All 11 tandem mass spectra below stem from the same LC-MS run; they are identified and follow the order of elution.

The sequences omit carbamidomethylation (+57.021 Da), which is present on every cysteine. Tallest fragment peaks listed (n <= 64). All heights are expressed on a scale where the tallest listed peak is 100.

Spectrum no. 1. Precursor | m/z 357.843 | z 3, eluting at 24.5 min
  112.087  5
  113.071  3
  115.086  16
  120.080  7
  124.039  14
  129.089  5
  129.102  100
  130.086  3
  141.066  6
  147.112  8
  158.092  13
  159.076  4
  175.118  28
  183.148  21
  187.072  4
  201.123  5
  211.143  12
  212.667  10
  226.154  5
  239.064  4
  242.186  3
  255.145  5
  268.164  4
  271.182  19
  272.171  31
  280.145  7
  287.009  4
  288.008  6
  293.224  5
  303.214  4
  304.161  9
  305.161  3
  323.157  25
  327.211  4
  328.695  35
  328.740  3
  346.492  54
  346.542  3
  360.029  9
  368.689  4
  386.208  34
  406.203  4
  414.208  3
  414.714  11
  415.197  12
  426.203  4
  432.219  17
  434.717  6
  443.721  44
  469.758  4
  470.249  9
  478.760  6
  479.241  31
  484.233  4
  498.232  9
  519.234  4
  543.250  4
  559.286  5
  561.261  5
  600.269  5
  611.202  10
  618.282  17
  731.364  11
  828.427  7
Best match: NADDDRIPR (99%)
Elemental formula: C42H70N16O17; Monoisotopic mass: 1070.5105 Da; Backbone bonds with an ion: 7 of 8; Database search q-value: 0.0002; Protein: Eukaryotic translation initiation factor 3 subunit A (EIF3A, A0A061IEX0); Residues: 1137-1145
Fragment matches:
y7++	443.721
y5++	328.695
y6++	386.208
y8++	479.241
y2	272.171
y1	175.118
y4++	271.182
a2	158.092
y7-H2O++	434.717
R-NH3 immonium	112.087
y2-NH3	255.145
Another precursor seems to contribute: LKPLGEQER, 3+, precursor 357.20. Ions: b2 242.186, y2 304.161, y3 432.219, y4 561.261, y5 618.282, y6 731.364

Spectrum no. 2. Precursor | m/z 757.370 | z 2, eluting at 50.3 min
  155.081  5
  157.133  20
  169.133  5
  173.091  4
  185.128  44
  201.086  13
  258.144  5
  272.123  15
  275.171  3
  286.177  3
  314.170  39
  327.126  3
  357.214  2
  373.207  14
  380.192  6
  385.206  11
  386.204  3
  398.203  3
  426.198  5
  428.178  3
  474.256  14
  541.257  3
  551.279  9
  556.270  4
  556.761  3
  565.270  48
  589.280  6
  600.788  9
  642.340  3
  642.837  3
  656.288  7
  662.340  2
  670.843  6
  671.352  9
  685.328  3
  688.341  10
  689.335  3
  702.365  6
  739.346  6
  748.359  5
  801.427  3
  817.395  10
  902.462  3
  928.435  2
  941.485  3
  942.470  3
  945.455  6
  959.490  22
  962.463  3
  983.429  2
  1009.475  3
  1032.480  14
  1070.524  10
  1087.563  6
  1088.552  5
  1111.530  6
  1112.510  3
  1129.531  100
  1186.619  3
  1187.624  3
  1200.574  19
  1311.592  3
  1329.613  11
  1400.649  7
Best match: IAEAPSQDLDTPEK (99%)
Elemental formula: C64H104N16O26; Monoisotopic mass: 1512.7308 Da; Backbone bonds with an ion: 11 of 13; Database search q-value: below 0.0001
Fragment matches:
y10	1129.531
y10++	565.270
b2	185.128
b3	314.170
a2	157.133
y11	1200.574
int AEA	272.123
y3	373.207
y9	1032.480
y4	474.256
int AE	201.086
y12	1329.613
b4	385.206
y7	817.395
y11++	600.788
b6-H2O	551.279
y13	1400.649
int PSQDLD	656.288
y6	702.365
y8	945.455
y10-H2O	1111.530
y5	589.280
parent-H2O++	748.359
y2-H2O	258.144
y10-H2O++	556.270
int AE-CO	173.091
int PSQD	428.178
y10-NH3	1112.510
y10-NH3++	556.761
y12-H2O	1311.592
a3	286.177
int PSQDL	541.257
a4	357.214
Another precursor seems to contribute: GDGPVQGTIHFEQK, 2+, precursor 756.87. Ions: y2 275.171, b4 327.126, b5 426.198, y5 688.341, y6 801.427, y8 959.490, b10 962.463, y10 1186.619

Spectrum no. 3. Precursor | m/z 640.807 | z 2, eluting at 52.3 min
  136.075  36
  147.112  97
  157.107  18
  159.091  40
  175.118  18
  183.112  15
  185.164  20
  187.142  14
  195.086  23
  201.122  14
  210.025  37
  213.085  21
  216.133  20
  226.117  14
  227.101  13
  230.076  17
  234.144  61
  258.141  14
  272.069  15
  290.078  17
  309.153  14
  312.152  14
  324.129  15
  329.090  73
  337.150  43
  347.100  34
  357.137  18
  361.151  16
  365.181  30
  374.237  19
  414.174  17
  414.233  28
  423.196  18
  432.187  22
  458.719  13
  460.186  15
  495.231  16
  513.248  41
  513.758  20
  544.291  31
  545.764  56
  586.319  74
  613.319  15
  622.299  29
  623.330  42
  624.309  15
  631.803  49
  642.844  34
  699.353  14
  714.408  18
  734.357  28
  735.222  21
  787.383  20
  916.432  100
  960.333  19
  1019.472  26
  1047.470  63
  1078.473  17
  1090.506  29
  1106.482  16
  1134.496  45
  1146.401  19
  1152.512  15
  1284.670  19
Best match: RPPWSYEMSK (90%)
Elemental formula: C58H85N15O16S; Monoisotopic mass: 1279.6019 Da; Backbone bonds with an ion: 4 of 9; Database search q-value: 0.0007
Fragment matches:
b7	916.432
y1	147.112
b8	1047.470
y2	234.144
parent-H2O++	631.803
b9	1134.496
W immonium	159.091
Y immonium	136.075
y3	365.181
a8	1019.472
y2-H2O	216.133
b6	787.383
y9-H2O	1106.482
b7++	458.719

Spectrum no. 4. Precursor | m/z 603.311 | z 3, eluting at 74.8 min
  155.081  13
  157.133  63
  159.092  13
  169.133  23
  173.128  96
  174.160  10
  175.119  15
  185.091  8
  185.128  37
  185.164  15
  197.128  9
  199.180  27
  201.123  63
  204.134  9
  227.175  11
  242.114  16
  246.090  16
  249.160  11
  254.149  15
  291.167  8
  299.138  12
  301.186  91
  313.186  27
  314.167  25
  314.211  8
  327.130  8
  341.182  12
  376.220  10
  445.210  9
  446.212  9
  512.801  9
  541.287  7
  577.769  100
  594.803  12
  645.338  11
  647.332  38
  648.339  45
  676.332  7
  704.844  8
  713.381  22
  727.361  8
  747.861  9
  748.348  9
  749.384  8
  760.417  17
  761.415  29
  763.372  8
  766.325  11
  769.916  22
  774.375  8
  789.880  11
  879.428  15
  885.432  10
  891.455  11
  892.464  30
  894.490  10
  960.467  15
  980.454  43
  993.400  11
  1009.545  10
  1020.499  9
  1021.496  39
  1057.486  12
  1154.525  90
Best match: SLLSGPVPGDASWTHQR (90%)
Elemental formula: C79H122N24O25; Monoisotopic mass: 1806.9013 Da; Backbone bonds with an ion: 8 of 16; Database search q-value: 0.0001
Fragment matches:
y10++	577.769
a2	173.128
y10	1154.525
b2	201.123
int SGP	242.114
y1	175.119
int GPV	254.149
W immonium	159.092
int SGPV	341.182
y9	1057.486
y7	885.432
y14++	747.861
b3	314.211
y5	727.361
y4	541.287

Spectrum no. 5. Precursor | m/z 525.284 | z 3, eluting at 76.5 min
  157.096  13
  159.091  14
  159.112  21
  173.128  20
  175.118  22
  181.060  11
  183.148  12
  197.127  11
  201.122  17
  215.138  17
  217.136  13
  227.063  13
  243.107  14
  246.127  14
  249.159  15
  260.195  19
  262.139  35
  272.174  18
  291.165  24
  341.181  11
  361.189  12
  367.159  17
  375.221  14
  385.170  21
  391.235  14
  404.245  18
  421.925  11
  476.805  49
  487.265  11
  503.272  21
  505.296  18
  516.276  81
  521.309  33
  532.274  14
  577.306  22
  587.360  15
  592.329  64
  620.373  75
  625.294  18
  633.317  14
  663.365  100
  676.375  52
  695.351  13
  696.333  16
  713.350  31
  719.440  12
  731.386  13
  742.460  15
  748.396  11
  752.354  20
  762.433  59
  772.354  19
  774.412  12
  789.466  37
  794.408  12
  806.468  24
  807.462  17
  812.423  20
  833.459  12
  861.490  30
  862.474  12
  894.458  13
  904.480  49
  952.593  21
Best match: GVNQATAAVVASTISGK (99%)
Elemental formula: C66H116N20O24; Monoisotopic mass: 1572.8471 Da; Backbone bonds with an ion: 8 of 16; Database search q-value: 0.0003
Fragment matches:
y7	663.365
y6	592.329
y8	762.433
b8	713.350
y3	291.165
b9	812.423
b7-NH3	625.294
y4	404.245
y5	505.296
b8-NH3	696.333
b10-NH3	894.458
b2	157.096
b8-H2O	695.351
b9-H2O	794.408

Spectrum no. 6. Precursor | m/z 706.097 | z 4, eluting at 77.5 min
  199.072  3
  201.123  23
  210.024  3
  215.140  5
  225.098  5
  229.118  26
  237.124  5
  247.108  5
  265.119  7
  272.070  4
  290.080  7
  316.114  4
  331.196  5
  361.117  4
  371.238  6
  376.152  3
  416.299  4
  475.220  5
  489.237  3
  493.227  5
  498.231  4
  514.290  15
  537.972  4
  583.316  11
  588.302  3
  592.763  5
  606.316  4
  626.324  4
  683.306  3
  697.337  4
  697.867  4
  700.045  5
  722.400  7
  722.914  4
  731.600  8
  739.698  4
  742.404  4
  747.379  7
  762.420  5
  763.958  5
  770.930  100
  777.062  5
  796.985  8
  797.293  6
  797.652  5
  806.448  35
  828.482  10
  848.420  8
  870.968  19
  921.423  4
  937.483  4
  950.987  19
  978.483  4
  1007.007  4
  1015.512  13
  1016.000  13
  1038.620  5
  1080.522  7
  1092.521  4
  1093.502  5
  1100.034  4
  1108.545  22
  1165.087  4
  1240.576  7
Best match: VEYTLGEECEAPGQRPLAFEELRK (90%)
Elemental formula: C123H193N33O41S; Monoisotopic mass: 2820.3752 Da; Backbone bonds with an ion: 10 of 23; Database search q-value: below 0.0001
Fragment matches:
y13++	770.930
y14++	806.448
b2	229.118
a2	201.123
y19++	1108.545
y15++	870.968
y16++	950.987
y13+++	514.290
y17++	1015.512
y12++	722.400
int EC	290.080
int YT	265.119
int YT-H2O	247.108
y20+++	777.062
b4	493.227
int YT-CO	237.124
int TL	215.140
b4-H2O	475.220
y13-NH3++	762.420
y17-NH3++	1007.007
y20++	1165.087
int EC-H2O	272.070
b5	606.316
b8	921.423
int CEA	361.117
int GEE	316.114
y14+++	537.972
y3	416.299
y19-NH3++	1100.034
b5-H2O	588.302

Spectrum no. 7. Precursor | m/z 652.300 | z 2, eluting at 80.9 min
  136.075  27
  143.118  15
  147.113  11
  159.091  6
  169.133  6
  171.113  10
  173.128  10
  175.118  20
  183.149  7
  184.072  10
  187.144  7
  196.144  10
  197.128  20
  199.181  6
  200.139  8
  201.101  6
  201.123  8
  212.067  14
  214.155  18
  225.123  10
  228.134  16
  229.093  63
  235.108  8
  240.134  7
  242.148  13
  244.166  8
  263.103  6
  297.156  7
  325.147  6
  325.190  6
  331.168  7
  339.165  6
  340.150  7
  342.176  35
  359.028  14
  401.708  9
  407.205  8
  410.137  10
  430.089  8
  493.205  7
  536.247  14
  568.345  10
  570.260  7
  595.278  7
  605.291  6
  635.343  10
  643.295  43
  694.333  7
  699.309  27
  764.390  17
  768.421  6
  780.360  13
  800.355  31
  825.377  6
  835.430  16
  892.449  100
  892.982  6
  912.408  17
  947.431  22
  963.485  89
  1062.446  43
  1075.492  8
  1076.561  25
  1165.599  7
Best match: QLDFTYEMTR (99%)
Elemental formula: C57H86N14O19S; Monoisotopic mass: 1302.5914 Da; Backbone bonds with an ion: 7 of 9; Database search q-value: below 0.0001; Protein: WD repeat-containing protein 81 (Wdr81, A0A9J7GD94); Residues: 410-419
Fragment matches:
y8	1062.446
parent-H2O++	643.295
y6	800.355
y5	699.309
Y immonium	136.075
y7	947.431
y1	175.118
a2	214.155
y4	536.247
b2	242.148
b2-NH3	225.123
y3	407.205
b3-NH3	340.150
b5	605.291
b3-H2O	339.165
Another precursor seems to contribute: NNLAGAEELFAR, 2+, precursor 652.83. Ions: b2 229.093, b3 342.176, y5 635.343, y6 764.390, y7 835.430, y8 892.449, y9 963.485, y10 1076.561

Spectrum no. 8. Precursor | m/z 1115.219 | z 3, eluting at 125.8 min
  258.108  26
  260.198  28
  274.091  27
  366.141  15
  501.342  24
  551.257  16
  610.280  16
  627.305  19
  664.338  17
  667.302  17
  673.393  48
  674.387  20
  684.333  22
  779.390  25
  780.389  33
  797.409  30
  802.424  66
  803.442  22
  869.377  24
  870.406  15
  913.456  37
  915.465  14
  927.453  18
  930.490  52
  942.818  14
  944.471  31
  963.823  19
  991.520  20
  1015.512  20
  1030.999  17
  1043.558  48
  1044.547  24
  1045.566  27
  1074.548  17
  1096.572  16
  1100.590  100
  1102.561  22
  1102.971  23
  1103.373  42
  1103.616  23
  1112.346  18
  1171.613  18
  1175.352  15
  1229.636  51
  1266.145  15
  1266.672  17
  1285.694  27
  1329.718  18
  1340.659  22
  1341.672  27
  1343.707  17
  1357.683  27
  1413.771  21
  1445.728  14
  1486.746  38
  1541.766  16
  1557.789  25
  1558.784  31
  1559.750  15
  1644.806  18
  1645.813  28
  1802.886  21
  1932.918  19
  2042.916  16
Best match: LAGGNDVGIFVAGIQEGTSAEQEGLQEGDQILK (99%)
Elemental formula: C143H231N39O53; Monoisotopic mass: 3342.6579 Da; Backbone bonds with an ion: 18 of 32; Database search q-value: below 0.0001
Fragment matches:
y10	1100.590
y7	802.424
y8	930.490
y11	1229.636
b11	1043.558
y6	673.393
y13	1486.746
y8-NH3	913.456
b9-NH3	780.389
y14 isotope	1558.784
b10	944.471
b9	797.409
y15 isotope	1645.813
y2	260.198
y12	1357.683
y12-NH3 isotope	1341.672
int QE	258.108
y14	1557.789
y14++	779.390
y4	501.342
b8	684.333
y12-NH3	1340.659
y17	1802.886
b7	627.305
b13	1171.613
y15	1644.806
b10-NH3	927.453
b8-NH3	667.302
b14-H2O	1266.672
b7-NH3	610.280
b12-H2O	1096.572
b16	1541.766
y19-NH3	2042.916

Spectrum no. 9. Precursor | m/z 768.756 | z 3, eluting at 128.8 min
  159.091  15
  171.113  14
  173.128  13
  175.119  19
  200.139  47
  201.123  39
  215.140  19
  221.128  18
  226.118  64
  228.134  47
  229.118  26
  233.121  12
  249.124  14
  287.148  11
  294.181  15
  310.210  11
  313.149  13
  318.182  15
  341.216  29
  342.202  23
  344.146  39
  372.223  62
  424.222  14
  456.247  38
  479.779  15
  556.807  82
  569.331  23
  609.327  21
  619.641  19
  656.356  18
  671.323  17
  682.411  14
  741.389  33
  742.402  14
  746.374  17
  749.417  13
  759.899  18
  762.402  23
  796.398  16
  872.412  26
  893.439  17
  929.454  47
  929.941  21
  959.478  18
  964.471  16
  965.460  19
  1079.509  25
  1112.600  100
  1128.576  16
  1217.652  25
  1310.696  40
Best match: NLLDLLSPQPTPGPLNYVPQK (90%)
Elemental formula: C106H170N26O31; Monoisotopic mass: 2303.2525 Da; Backbone bonds with an ion: 9 of 20; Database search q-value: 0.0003
Fragment matches:
y10	1112.600
y10++	556.807
y3	372.223
a2	200.139
b2	228.134
y12	1310.696
b4	456.247
b3	341.216
b5	569.331
int LLD	342.202
y14-NH3++	759.899
y8++	479.779
b6	682.411
int SPQ	313.149

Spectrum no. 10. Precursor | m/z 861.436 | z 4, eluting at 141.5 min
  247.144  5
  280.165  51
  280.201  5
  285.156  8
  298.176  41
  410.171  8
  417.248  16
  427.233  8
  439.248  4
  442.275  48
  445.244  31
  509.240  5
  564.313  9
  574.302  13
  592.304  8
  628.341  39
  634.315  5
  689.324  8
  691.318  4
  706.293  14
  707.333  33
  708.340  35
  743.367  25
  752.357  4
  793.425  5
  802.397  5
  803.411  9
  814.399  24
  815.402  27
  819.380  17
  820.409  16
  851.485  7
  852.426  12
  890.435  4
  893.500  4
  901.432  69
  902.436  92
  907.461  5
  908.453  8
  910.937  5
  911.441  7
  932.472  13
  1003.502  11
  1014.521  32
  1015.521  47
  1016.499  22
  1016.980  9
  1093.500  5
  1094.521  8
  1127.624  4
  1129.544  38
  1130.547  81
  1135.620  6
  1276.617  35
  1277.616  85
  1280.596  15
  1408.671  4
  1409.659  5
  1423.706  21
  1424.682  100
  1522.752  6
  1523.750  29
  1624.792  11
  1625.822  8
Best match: GVQPLLDAVLEYLPNPSEVQNYAILNQDDSK (90%)
Elemental formula: C153H240N38O52; Monoisotopic mass: 3441.7304 Da; Backbone bonds with an ion: 11 of 30; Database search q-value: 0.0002; Protein: Elongation factor G, mitochondrial (Gfm1, G3I518); Residues: 306-336
Fragment matches:
y16-NH3++	902.436
y18++	1016.499
y7	819.380
y11	1280.596
y6	706.293
y8	932.472
y9	1003.502
b3	285.156
y16++ isotope	911.441
b11	1135.620
y27-NH3++	1522.752
y16++	910.937
y25-NH3++	1409.659
y12	1408.671
b9	893.500

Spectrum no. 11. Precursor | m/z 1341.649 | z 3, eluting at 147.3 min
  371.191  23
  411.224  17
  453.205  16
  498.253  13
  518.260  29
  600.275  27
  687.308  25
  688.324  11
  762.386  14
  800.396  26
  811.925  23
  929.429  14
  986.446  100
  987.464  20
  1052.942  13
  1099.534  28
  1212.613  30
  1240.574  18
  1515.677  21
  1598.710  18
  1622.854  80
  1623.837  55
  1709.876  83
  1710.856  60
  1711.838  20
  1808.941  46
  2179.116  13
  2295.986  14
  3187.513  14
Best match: QELFPFGPGQGDLELEAGDDVVSPALELIGELSFYDR (90%)
Elemental formula: C182H272N42O61; Monoisotopic mass: 4021.9473 Da; Backbone bonds with an ion: 14 of 36; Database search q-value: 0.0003
Fragment matches:
y8	986.446
y15	1709.876
y14	1622.854
y16	1808.941
y10	1212.613
b4	518.260
y9	1099.534
y4	600.275
y6	800.396
y5	687.308
y14++	811.925
b3	371.191
int PALE	411.224
y3	453.205
y30-NH3	3187.513
b6	762.386
y7	929.429

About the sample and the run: Source species: Cricetulus griseus. Recorded for this sample: strain: CHO-K1 (monoclonal antibody producing); material: cells; medium: SFM-II; treatment: temperature shift to 31 °C. The digest was prepared with trypsin. Fragment spectra were generated by HCD and measured on Orbitrap Eclipse.